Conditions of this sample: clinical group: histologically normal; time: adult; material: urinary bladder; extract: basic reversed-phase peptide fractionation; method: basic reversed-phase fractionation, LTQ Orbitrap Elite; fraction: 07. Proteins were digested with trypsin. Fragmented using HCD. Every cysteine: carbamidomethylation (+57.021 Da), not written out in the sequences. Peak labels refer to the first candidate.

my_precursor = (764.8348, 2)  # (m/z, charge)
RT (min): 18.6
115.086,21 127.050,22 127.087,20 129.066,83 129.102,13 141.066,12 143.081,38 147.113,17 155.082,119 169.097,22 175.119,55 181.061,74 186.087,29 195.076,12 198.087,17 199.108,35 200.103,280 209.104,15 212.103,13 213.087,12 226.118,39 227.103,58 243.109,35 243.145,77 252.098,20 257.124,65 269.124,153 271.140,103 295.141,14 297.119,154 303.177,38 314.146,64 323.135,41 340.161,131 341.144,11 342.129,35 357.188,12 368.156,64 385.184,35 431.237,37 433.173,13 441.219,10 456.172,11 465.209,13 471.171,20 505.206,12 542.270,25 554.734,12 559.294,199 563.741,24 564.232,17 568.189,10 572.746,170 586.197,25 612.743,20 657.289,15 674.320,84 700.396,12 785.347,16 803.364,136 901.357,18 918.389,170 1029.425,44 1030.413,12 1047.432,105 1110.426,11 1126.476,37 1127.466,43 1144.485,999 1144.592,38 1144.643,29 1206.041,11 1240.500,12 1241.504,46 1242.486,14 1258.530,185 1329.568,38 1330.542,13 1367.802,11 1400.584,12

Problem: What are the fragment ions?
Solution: {"internal AA-CO": 115.086, "b2": 129.066, "internal AA": 143.081, "y1": 175.119, "internal AN": 186.087, "internal PE-CO": 199.108, "b3": 200.103, "internal NP": 212.103, "internal PE": 227.103, "a4": 243.145, "internal QQ": 257.124, "b4": 271.140, "y2": 303.177, "internal NPE-H2O": 323.135, "internal NPE": 341.144, "internal PEN[+0.9840]": 342.129, "a5": 357.188, "b5-NH3": 368.156, "b5": 385.184, "y3": 431.237, "internal NPEN[+0.9840]": 456.172, "b6-NH3": 465.209, "internal PEN[+0.9840]E": 471.171, "y4-NH3": 542.270, "y4": 559.294, "y9-H2O²⁺": 563.741, "y9-NH3²⁺": 564.232, "y9²⁺": 572.746, "internal PEN[+0.9840]ED": 586.197, "y5-NH3": 657.289, "y5": 674.320, "y6-H2O": 785.347, "y6": 803.364, "y7-NH3": 901.357, "y7": 918.389, "y8-H2O": 1029.425, "y8-NH3": 1030.413, "y8": 1047.432, "y9-H2O": 1126.476, "y9-NH3": 1127.466, "y9": 1144.485, "y10-NH3": 1241.504, "y10": 1258.530, "y11": 1329.568}

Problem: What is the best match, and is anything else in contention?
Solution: GAAANPEN[+0.9840]EDQQQR
Certainty: confident

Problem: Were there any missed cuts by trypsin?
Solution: None.

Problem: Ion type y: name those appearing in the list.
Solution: y1, y2, y3, y4, y5, y6, y7, y8, y9, y10 and y11.

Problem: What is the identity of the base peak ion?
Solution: m/z 1144.485 is identified as y9, representing the last 9 residues (PENEDQQQR), charge 1+.